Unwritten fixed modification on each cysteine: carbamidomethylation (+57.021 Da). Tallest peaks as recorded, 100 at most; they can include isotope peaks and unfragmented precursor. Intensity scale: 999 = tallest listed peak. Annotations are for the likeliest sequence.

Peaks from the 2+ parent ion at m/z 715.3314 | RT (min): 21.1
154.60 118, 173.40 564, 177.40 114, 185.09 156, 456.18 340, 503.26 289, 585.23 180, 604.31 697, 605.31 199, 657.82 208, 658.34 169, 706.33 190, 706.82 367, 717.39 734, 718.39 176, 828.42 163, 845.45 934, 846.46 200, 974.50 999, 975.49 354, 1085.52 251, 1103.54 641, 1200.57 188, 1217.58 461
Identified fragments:
ion	m/z
y4+	503.26
y5+	604.31
y6+	717.39
y7+	845.45
y8+	974.50
y9+	1103.54
y10+	1217.58
y11++	657.82
b4+	456.18
b5+	585.23
y7-NH3+	828.42
y9-H2O+	1085.52
y10-NH3+	1200.57
a2+	185.09
parent-H2O++	706.33
parent-NH3++	706.82
y5+ M+1	605.31
y7+ M+1	846.46
Possible sequences:
1. DPNEEQLTAQER [high]
Modified residues: none
Molecular formula: C57H92N18O25
Mass error: +0.1 ppm
Bond coverage: 8 of 11
Protein's organism: Ferrimicrobium acidiphilum
Measured neutral mass: 1428.648 Da
Order not fixed by the main ion series: A9-R12

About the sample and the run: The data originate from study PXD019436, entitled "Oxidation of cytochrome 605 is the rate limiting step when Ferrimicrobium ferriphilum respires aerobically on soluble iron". Sample from Ferrimicrobium acidiphilum DSM 19497. Sample details: strain: DSM 19497; material: cells. The proteins were cleaved with trypsin. Instrument: Orbitrap Fusion; fragmentation: HCD.